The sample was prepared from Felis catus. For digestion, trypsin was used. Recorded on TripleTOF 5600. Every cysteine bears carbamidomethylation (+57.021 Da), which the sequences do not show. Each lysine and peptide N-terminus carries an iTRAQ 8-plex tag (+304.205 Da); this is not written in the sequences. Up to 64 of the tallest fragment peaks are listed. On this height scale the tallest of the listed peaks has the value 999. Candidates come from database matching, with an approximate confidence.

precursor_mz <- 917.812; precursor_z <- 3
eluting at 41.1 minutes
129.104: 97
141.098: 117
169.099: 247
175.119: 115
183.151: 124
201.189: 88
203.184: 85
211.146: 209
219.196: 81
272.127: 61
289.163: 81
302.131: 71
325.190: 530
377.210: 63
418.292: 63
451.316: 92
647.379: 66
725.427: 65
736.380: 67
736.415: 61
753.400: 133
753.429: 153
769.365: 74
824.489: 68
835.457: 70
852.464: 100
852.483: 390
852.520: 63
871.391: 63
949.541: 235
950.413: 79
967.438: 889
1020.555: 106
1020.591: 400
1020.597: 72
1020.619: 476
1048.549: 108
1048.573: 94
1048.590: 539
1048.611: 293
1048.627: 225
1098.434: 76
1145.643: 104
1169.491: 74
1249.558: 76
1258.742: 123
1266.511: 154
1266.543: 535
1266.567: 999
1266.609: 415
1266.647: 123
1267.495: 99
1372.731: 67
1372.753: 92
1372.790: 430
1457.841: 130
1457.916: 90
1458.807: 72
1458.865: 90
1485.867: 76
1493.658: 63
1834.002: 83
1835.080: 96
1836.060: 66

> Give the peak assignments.
| m/z | ion |
|---|---|
| 175.119 | y1+ +R |
| 289.163 | y2+ +N |
| 967.438 | y8+ |
| 1266.567 | y11+ +PAM |
| 753.429 | b3+ +RYE |
| 377.210 | b3++ |
| 852.483 | b4+ +V |
| 949.541 | b5+ +P |
| 1048.611 | b6+ +V |
| 1145.643 | b7+ +P |
| 1258.742 | b8+ +L |
| 1372.790 | b9+ +N |
| 1485.867 | b10+ +I |
| 950.413 | y8-NH3+ |
| 1249.558 | y11-NH3+ |
| 736.380 | b3-NH3+ |
| 835.457 | b4-NH3+ |
| 725.427 | a3+ |
| 824.489 | a4+ |

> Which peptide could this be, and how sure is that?
RYEVPVPLNIPAMPTSTYENR
How sure: 0.99
Competing matches: none close

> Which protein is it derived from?
P-type domain-containing protein (SI, A0ABI7WVT0), residues 1043 to 1063.

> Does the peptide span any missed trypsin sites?
The enzyme failed to cut after R1, giving a count of 1.